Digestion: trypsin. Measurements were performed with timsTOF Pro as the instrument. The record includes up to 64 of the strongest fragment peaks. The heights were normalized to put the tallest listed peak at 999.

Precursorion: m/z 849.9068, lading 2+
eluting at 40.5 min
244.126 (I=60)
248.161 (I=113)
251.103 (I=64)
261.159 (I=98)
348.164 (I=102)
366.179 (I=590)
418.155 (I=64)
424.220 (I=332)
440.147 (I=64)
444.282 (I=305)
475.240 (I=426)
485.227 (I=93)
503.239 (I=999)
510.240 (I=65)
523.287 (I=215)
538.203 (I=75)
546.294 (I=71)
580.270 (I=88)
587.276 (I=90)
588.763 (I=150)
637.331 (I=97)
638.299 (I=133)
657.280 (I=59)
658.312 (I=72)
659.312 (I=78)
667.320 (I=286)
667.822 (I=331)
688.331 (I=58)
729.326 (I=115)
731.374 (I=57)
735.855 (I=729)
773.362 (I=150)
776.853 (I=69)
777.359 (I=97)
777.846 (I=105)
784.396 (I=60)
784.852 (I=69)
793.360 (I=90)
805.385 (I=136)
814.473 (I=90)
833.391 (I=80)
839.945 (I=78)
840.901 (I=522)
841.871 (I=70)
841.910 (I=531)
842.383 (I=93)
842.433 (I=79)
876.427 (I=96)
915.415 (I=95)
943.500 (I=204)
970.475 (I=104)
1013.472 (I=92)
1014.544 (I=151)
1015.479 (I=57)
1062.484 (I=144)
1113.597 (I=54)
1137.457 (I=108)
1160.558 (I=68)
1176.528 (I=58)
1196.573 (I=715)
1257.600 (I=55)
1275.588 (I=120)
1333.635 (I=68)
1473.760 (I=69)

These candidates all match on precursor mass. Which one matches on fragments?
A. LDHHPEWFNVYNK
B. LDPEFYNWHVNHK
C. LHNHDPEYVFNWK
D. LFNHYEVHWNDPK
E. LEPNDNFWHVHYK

A. A count of matched b and y ions gives 21 for A, 3 for B, 3 for C, 4 for D and 3 for E.

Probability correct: 99%
Peaks accounted for:
244.126  y2-NH3
261.159  y2
348.164  b3-H2O
366.179  b3
424.220  y3
475.240  a4
485.227  b4-H2O
503.239  b4
523.287  y4
588.763  b9 2+
637.331  y5
638.299  b10 2+
658.312  y10-H2O 2+
667.320  y10 2+
667.822  y10 2+ iso1
729.326  b6
735.855  y11 2+
773.362  internal-PEWFNV
776.853  b12 2+
777.359  b12 2+ iso1
784.396  y6
784.852  y12-NH3 2+
793.360  y12 2+
840.901  precursor-H2O 2+
915.415  b7
970.475  y7
1062.484  b8
1176.528  b9
1196.573  y9
1257.600  b10-H2O
1275.588  b10
1333.635  y10